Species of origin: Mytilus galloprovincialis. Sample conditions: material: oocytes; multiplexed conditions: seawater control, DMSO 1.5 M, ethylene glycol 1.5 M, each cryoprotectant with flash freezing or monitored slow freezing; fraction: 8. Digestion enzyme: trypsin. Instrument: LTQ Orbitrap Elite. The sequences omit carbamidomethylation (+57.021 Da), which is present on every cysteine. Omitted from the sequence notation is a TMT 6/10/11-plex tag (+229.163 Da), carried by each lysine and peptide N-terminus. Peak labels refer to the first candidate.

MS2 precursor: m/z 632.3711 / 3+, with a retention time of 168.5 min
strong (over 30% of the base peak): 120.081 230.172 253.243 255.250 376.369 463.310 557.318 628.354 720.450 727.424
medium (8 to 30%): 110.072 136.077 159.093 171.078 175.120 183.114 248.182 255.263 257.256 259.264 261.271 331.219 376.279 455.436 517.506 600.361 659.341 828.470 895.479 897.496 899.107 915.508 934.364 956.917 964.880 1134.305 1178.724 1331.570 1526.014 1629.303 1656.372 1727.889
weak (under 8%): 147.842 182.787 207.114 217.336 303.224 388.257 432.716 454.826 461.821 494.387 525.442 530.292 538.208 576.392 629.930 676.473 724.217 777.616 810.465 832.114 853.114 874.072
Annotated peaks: y1 (376.28), y2 (463.31), y3 (576.39), y5 (720.45), b1 (331.22), b3 (557.32), b4 (628.35), b5 (727.42), b6 (828.47), b7 (915.51), b6-H2O (810.47), b7-H2O (897.50), a1 (303.22), a4 (600.36), Imm-F (120.08), cleaved tag (230.17)
Leading candidate: TPEAVTSFLSGLSK (almost certain)
Theoretical neutral mass: 1894.0817 Da
Error: +5.1 ppm
Backbone bonds with an ion: 10 of 13
Protein match: Patched 1 (MGAL_10B005736, A0A8B6DY98)
Protein positions: 1246-1259
Organism: Mytilus galloprovincialis
Stretches of unproven order: P2-E3, F8-L9, S10-G11